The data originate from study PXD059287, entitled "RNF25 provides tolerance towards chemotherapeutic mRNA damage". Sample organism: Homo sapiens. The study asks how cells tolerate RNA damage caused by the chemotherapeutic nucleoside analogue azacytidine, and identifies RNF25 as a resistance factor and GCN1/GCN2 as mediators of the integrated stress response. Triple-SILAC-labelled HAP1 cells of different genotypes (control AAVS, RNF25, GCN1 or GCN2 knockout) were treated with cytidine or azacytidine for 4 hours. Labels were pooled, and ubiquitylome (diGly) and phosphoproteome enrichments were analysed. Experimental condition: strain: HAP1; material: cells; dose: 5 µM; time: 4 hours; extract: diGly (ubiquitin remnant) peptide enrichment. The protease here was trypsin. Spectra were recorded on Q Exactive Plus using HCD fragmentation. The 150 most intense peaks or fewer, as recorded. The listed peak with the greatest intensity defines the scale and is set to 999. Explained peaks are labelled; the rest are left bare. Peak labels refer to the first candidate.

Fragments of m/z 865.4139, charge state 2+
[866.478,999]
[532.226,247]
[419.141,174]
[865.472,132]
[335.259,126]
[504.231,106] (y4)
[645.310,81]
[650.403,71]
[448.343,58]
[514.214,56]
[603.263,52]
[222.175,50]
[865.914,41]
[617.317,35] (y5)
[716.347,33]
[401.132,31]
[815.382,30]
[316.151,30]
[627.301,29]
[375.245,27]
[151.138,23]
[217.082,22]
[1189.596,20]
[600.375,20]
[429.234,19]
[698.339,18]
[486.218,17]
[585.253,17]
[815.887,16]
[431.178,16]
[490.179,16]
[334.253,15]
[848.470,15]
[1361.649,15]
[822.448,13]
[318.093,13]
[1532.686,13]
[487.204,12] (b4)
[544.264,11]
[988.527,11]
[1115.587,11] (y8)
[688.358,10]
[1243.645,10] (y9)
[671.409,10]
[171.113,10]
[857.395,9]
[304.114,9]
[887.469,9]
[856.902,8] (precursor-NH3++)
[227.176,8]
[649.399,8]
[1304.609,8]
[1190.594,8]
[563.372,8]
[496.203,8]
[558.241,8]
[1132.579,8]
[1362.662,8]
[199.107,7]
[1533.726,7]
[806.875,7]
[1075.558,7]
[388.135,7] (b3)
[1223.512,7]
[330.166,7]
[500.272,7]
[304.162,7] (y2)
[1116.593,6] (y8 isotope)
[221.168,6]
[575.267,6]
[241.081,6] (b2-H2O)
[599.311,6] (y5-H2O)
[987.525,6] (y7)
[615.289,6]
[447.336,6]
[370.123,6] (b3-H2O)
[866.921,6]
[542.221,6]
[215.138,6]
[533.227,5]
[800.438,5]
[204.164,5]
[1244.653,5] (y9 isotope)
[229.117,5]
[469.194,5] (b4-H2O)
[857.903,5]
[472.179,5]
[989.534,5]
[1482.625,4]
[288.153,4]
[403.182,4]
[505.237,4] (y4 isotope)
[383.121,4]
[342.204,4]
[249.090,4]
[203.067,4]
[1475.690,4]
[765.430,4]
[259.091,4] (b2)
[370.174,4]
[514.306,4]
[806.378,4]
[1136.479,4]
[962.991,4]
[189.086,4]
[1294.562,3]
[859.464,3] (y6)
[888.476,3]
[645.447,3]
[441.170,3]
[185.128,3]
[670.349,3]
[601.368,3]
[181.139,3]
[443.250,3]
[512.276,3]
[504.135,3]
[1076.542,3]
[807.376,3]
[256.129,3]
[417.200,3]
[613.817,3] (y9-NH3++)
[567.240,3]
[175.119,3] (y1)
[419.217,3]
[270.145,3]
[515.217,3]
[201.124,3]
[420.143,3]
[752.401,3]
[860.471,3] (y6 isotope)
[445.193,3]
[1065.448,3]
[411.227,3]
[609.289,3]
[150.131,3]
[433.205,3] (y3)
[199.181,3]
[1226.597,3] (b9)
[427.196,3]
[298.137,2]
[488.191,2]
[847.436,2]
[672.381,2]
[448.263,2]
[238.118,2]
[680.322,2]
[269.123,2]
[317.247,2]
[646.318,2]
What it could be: {"EEEVQQQK(gg)LAEER": "probable, 90%"}
Modifications: a diglycine remnant of ubiquitin on K8
Monoisotopic mass: 1728.8279 Da
Explained intensity: 8%
Backbone bonds with an ion: 11 of 12
Source protein: FAS-associated factor 2 (FAF2, Q96CS3)
Precursor neutral mass: 1728.813 Da
Order not fixed by the main ion series: none